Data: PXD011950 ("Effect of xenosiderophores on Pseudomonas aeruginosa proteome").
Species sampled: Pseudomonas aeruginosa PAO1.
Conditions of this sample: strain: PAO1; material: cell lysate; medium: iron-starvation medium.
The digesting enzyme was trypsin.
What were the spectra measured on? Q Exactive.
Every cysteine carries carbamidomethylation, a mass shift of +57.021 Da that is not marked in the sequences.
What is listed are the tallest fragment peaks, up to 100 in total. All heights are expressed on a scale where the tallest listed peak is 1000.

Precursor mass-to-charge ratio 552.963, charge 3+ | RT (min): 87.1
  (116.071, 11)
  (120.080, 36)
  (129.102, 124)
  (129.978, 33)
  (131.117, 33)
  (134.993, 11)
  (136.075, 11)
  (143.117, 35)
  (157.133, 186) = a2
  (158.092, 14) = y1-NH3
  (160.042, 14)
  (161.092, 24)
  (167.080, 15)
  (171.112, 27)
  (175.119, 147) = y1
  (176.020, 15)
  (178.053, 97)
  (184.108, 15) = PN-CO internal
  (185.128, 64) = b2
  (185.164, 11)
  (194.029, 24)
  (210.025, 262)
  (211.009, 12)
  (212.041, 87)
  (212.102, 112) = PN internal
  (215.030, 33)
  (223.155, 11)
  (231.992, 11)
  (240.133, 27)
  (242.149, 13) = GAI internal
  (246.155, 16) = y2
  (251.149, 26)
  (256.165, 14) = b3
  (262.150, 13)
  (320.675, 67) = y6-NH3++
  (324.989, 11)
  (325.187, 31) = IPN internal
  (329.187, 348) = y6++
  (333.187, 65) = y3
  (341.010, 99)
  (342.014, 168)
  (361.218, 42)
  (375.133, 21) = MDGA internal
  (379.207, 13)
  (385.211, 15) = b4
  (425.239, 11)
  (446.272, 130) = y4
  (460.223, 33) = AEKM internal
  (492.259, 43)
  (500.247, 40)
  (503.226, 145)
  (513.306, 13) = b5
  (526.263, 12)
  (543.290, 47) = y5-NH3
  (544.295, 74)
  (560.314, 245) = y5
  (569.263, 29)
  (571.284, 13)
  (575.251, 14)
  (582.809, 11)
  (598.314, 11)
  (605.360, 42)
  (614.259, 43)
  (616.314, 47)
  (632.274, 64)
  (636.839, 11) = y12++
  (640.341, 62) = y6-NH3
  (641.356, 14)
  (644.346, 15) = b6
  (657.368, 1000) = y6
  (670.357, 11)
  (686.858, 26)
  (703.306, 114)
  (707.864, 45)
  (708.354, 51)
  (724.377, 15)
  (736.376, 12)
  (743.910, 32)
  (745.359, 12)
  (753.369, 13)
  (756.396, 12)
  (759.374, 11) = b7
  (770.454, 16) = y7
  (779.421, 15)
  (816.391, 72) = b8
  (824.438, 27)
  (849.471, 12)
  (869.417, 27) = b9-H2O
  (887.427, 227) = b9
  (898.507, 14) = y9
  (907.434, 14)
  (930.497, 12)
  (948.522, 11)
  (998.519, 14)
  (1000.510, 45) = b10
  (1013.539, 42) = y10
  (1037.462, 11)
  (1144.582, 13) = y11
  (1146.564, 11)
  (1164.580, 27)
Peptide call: AIAEKMDGAIPNLSAR
Confidence: firm, 99%
Calculated mass: 1655.8665 Da
Explained intensity: 56%
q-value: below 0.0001
Protein's organism: Pseudomonas aeruginosa
Neutral mass: 1655.867 Da